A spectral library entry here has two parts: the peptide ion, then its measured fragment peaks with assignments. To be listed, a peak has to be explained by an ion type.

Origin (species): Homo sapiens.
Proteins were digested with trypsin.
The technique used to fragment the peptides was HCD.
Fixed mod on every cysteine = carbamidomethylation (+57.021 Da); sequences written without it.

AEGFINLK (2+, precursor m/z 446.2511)
(102.0557 31) E immonium
(120.0813 15) F immonium
(129.1027 7) y1-H2O
(130.0867 4) y1-NH3
(147.1132 10) y1
(173.0923 100) a2
(177.1023 6) internal GF-CO
(200.1397 6) internal IN-CO
(201.0872 39) b2
(205.0976 6) internal GF
(228.1344 14) internal IN
(258.1082 7) b3
(260.1969 13) y2
(318.1815 9) internal GFI
(357.2140 11) y3-NH3
(374.2401 29) y3
(432.2254 14) internal GFIN
(470.2980 3) y4-NH3
(487.3249 21) y4
(634.3913 8) y5
(674.3840 3) y6-NH3
(691.4144 71) y6
(802.4434 6) y7-H2O
(820.4565 6) y7
Reliability: 99%

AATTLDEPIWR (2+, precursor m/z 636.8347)
(115.0873 18) a2
(143.0817 12) b2
(175.1207 22) y1
(226.1188 100) b3-H2O
(244.1295 31) b3
(327.1677 14) b4-H2O
(571.3361 35) y4
(700.3779 27) y5
(815.4064 52) y6
(928.4911 30) y7
(1029.5339 18) y8
Reliability: 99%

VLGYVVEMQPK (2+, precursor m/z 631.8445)
(129.1027 14) y1-H2O
(130.0867 7) y1-NH3
(136.0760 27) Y immonium
(147.1131 16) y1
(185.1650 100) a2
(193.0975 9) internal GY-CO
(201.1234 6) internal VE-CO
(213.1599 46) b2
(221.0921 9) internal GY
(229.1183 7) internal VE
(244.1658 33) y2
(261.0906 6) internal EM
(270.1815 27) b3
(320.1609 18) internal GYV
(328.1867 7) internal VVE
(334.1764 10) internal LGY
(354.2151 8) y3-H2O
(355.1975 10) y3-NH3
(372.2263 6) y3
(405.2502 21) a4
(419.2296 9) internal GYVV
(433.2455 10) b4
(503.2675 17) y4
(731.3769 45) y6
(830.4457 33) y7
(993.5080 7) y8
(1050.5299 56) y9
(1163.6088 6) y10
Reliability: 99%

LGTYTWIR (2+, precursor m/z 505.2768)
(136.0760 44) Y immonium
(143.1183 15) a2
(159.0767 12) internal GT
(171.1128 33) b2
(175.1191 53) y1
(244.1661 12) a3
(272.1618 15) b3
(288.2029 18) y2
(411.2188 29) y6-H2O^2
(439.7292 33) y7-H2O^2
(474.2816 31) y3
(496.2725 12) precursor-H2O^2
(575.3315 86) y4
(738.3962 63) y5
(839.4404 41) y6
(878.4551 30) y7-H2O
(896.4642 100) y7
Reliability: 99%